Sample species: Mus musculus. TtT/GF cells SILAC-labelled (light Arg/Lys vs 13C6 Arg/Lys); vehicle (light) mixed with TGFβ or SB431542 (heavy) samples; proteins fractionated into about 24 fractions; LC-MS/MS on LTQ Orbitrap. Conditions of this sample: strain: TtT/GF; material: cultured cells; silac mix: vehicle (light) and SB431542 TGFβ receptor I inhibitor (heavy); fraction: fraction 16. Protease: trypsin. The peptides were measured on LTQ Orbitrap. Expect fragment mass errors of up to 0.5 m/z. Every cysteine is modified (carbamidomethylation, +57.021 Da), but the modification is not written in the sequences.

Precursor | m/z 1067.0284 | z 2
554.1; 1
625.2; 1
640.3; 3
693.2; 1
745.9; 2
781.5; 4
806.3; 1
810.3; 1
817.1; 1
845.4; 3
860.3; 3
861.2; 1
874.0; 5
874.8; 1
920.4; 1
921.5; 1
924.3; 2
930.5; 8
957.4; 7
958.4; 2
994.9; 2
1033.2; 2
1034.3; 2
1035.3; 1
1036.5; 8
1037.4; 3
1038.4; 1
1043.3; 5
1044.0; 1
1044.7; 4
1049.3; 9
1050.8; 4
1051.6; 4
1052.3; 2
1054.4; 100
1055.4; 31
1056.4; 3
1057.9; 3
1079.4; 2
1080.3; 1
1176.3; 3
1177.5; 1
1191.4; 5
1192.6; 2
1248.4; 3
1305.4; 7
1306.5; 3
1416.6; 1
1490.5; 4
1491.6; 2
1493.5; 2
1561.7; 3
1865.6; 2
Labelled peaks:
640.3 y6
860.3 y8 +GY
957.4 y9 +P
1054.4 y10 +P
1191.4 y11 +H
1248.4 y12 +G
1305.4 y13 +G
1490.5 y15 +GQ
1561.7 y16 +A
781.5 y16++
845.4 y18++ +GA
874.0 y19++ +G
930.5 y20++ +L
1079.4 b13
1176.3 b14 +P
1493.5 b17 +PGY
1036.5 y10-H2O
1057.9 p-H2O++
861.2 y8 isotope
958.4 y9 isotope
1055.4 y10 isotope
1080.3 b13 isotope
1177.5 b14 isotope
1192.6 y11 isotope
1306.5 y13 isotope
1491.6 y15 isotope
Putative peptide: GSELGGAAGQGGHPPGYTSLASR[+6.0201] - 0.99
Formula: C83[13C]6H139N29O32
Calculated monoisotopic mass: 2132.0342 Da
Mass error: +3.8 ppm
Explained intensity: 79%
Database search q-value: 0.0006
Neutral mass: 2132.042 Da
Order taken from the database: G1-E3, G6-A7, G9-Q10, G16-Y17, T18-R23